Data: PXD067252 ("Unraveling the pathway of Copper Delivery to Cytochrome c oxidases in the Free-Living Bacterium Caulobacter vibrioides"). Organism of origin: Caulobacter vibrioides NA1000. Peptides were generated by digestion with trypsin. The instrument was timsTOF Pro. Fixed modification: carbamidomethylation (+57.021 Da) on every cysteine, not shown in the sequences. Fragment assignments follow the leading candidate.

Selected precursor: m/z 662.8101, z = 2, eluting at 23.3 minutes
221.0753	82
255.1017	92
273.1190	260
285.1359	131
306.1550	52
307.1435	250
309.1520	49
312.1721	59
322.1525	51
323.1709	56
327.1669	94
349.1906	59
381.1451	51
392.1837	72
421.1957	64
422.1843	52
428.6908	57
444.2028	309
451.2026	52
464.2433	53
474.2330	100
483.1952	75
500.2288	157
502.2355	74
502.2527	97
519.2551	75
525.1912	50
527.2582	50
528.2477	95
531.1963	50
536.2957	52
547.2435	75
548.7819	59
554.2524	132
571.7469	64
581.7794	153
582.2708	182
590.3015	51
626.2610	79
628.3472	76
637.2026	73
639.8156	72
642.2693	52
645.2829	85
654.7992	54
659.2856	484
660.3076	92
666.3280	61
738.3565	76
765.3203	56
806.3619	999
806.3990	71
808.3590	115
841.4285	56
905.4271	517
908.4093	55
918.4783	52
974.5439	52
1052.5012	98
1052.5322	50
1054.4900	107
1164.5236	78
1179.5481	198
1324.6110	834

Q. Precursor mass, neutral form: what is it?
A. The calculation (m/z − 1.00728) × 2 returns 1323.606 Da.

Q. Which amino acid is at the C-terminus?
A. Lysine [K].

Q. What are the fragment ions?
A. 307.1435 y2 +CK | 444.2028 y3 +H | 659.2856 y5 +SQ | 806.3619 y6 +F | 905.4271 y7 +V | 1052.5012 y8 +F | 273.1190 b3 +GSQ | 519.2551 b5 +FV | 666.3280 b6 +F | 554.2524 y4-H2O | 642.2693 y5-NH3 | 581.7794 y9-H2O^2 | 582.2708 y9-NH3^2 | 502.2355 b5-NH3 | 1324.6110 prec | 500.2288 FSQH internal

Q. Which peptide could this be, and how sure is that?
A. GSQFVFSQHCK
ID confidence: very high
Next best: none